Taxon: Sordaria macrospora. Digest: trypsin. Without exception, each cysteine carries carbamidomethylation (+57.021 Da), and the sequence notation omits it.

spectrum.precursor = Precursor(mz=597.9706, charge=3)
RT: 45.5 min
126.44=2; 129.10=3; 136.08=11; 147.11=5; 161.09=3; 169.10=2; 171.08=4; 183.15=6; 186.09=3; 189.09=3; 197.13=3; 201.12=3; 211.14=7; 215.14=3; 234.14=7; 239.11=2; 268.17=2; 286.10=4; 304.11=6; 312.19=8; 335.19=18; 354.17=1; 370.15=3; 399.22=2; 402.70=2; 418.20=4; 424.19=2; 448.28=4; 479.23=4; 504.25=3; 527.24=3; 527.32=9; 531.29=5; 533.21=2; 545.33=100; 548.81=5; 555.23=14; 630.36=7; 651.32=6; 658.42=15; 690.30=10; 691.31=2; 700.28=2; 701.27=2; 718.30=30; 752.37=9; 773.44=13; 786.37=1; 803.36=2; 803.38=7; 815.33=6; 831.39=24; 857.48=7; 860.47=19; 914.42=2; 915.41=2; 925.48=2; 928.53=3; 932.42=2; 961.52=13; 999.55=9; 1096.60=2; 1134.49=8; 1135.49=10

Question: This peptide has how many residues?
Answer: Length: 16 residues.

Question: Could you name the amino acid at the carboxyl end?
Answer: It is lysine (K).

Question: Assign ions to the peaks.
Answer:
147.11 y1
234.14 y2
335.19 y3
448.28 y4
545.33 y5
658.42 y6
773.44 y7
860.47 y8
961.52 y9
186.09 b2
424.19 b4
555.23 b5
718.30 b6
831.39 b7
932.42 b8
1134.49 b10
129.10 y1-H2O
527.32 y5-H2O
700.28 b6-H2O
701.27 b6-NH3
914.42 b8-H2O
915.41 b8-NH3
527.24 a5
690.30 a6
803.38 a7
161.09 int TS-CO
171.08 int TS-H2O
183.15 int IP-CO
189.09 int TS
211.14 int IP
215.14 int IT
239.11 int TH
286.10 int TSD-H2O
304.11 int TSD
312.19 int PLT
370.15 int THM
399.22 int PLTS
533.21 int THMY
136.08 immonium Y
1135.49 b10 M+1

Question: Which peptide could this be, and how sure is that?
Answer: GQTHMYITSDIPLTSK, probability 0.99
Likely also present: VPAANLVLGEGR/2 at m/z 598.34, with b2 197.13, b3 268.17, y4 418.20, y5 531.29, y6 630.36, y8 857.48, y10 999.55